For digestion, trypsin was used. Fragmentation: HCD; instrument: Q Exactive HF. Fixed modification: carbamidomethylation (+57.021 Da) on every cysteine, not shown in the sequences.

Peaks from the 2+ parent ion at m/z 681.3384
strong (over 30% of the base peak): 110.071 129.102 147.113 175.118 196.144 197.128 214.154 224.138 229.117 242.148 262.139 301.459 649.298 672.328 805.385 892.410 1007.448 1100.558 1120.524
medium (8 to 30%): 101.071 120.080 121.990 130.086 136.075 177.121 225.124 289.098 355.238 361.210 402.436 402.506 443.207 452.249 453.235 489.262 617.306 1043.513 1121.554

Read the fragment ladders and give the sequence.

The precursor sits at m/z 681.3384 with charge 2+, so the neutral mass is 1360.662 Da.

y series, C-terminal residue first, counted from water plus a proton (19.018):
y1 147.113: +128.095 = K
y2 262.139: +115.026 = D
y3 361.210: +99.071 = V
y4 489.262: +128.052 = Q
y5 649.298: +160.036 = C(+57.02)
y ion 805.385: +156.087 = tentatively R, or G + V, order unknown
y ion 892.410: +87.025 = S
y ion 1007.448: +115.038 = D
y ion 1120.524: +113.076 = L/I
End of the y ladder to MH+: 241.15 = tentatively L/I + Q, order unknown

b series, N-terminal residue first, counted from a proton (1.007):
b2 242.148: +241.141 = tentatively L/I + Q, order unknown
b3 355.238: +113.090 = L/I
b ion 1100.558: +745.320 = a stretch of undetermined residues
Mass difference, last b ion to MH+ minus H2O: 243.10 = tentatively D + Q, or E + N, or G + W, order unknown

What the steps support is (241.141 Da)LDS(156.087 Da)CQVDK; they leave the rest open. L stands for leucine or isoleucine, which have the same mass.

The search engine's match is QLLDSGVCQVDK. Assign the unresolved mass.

241.141 = QL (calculated 241.143)
156.087 = GV (calculated 156.090)
Peptide mass: 1360.666 Da (calculated).

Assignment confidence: almost certain, 99%
Fragment annotation: 101.071: a(1) | 129.102: y(1)-H2O | 130.086: y(1)-NH3 | 147.113: y(1) | 214.154: a(2) | 224.138: b(2)-H2O | 225.124: b(2)-NH3 | 229.117: int LD | 242.148: b(2) | 262.139: y(2) | 289.098: int CQ | 355.238: b(3) | 361.210: y(3) | 452.249: b(4)-H2O | 453.235: b(4)-NH3 | 489.262: y(4) | 617.306: y(11)^2 | 649.298: y(5) | 672.328: prec-H2O^2 | 805.385: y(7) | 892.410: y(8) | 1007.448: y(9) | 1100.558: b(10) | 1120.524: y(10)